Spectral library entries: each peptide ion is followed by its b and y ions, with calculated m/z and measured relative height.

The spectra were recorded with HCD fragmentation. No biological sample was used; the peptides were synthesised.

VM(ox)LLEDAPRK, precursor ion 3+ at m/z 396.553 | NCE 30
147.113 [17%] y1
200.637 [19%] y3++
236.156 [50%] y4++
247.111 [34%] b2
293.669 [6%] y5++
303.214 [4%] y2
358.190 [3%] y6++
360.195 [27%] b3
400.267 [89%] y3
414.732 [24%] y7++
471.304 [57%] y4
473.279 [8%] b4
544.792 [15%] y9++
586.331 [62%] y5
602.322 [3%] b5
715.373 [100%] y6
828.457 [57%] y7
941.541 [7%] y8

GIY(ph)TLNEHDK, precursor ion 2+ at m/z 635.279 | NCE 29
147.113 [12%] y1
171.113 [25%] b2
262.140 [11%] y2
399.199 [16%] y3
414.142 [49%] b3
428.712 [3%] y7++
515.190 [16%] b4
528.241 [12%] y4
550.226 [52%] y8++
606.768 [13%] y9++
642.284 [36%] y5
755.368 [33%] y6
856.416 [73%] y7
871.360 [3%] b7
1008.419 [11%] b8
1099.446 [100%] y8
1123.446 [4%] b9

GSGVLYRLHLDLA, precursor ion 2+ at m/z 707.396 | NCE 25
202.082 [1%] b3
203.139 [7%] y2
301.151 [10%] b4
318.166 [2%] y3
414.235 [5%] b5
431.250 [6%] y4
492.275 [17%] b9++
548.817 [34%] b10++
557.324 [5%] y9++
568.309 [9%] y5
577.298 [2%] b6
606.330 [100%] b11++
635.369 [7%] y11++
662.872 [78%] b12++
678.885 [3%] y12++
681.393 [3%] y6
733.399 [5%] b7
837.494 [4%] y7
846.483 [8%] b8
983.542 [14%] b9
1000.557 [10%] y8
1096.626 [4%] b10
1113.641 [10%] y9
1211.653 [1%] b11